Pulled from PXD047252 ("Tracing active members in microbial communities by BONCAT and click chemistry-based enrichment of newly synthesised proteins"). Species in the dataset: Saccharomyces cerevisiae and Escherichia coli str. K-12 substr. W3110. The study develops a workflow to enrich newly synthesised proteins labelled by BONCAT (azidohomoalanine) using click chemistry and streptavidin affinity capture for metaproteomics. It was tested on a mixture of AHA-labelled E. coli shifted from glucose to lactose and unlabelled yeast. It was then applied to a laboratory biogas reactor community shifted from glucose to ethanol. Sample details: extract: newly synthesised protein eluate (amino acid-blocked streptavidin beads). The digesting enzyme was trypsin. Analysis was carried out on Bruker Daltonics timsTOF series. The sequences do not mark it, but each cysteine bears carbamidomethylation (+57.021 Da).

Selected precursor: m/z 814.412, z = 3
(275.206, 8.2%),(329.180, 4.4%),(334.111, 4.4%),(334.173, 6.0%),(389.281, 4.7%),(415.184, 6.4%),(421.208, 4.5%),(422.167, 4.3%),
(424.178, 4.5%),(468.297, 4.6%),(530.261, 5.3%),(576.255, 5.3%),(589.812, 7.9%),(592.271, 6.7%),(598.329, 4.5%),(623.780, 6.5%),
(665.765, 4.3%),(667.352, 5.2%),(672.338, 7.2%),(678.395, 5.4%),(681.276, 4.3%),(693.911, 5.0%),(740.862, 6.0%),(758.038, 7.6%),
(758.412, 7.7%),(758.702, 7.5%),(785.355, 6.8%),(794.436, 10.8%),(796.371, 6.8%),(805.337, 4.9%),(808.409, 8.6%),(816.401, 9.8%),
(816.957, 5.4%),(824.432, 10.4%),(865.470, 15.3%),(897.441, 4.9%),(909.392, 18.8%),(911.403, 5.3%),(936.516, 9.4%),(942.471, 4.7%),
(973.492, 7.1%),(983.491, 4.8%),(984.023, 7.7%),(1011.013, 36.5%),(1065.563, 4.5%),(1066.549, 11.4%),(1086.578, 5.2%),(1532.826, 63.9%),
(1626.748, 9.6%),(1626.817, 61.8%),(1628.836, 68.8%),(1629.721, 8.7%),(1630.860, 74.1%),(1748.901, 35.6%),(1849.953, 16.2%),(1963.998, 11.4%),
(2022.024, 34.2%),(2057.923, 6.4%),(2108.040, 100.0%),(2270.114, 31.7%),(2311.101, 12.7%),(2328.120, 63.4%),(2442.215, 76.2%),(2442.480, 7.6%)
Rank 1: LGYSGNTTDPKEIEAAYNELKK - very high, 99%
Matched intensity: 46%
Backbone bonds with an ion: 13 of 21
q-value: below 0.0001
Protein: Spermidine/putrescine-binding periplasmic protein (potD, P0AFK9)
Residues: 180-201
Residues whose order the peaks leave open: G2-Y3, P10-I13, Y17-L20
Annotation: 275.206 (y2) | 794.436 (y6) | 865.470 (y7) | 936.516 (y8) | 1065.563 (y9) | 1532.826 (y13) | 824.432 (y14²⁺) | 1748.901 (y15) | 1849.953 (y16) | 1963.998 (y17) | 1011.013 (y18²⁺) | 2108.040 (y19) | 2328.120 (y21) | 334.173 (b3) | 421.208 (b4) | 592.271 (b6) | 909.392 (b9) | 758.412 (y13-NH3²⁺) | 973.492 (y17-H2O²⁺) | 2311.101 (y21-NH3) | 623.780 (b12-NH3²⁺) | 808.409 (parent-H2O³⁺) | 415.184 (int(TTDP)) | 422.167 (int(YSGN))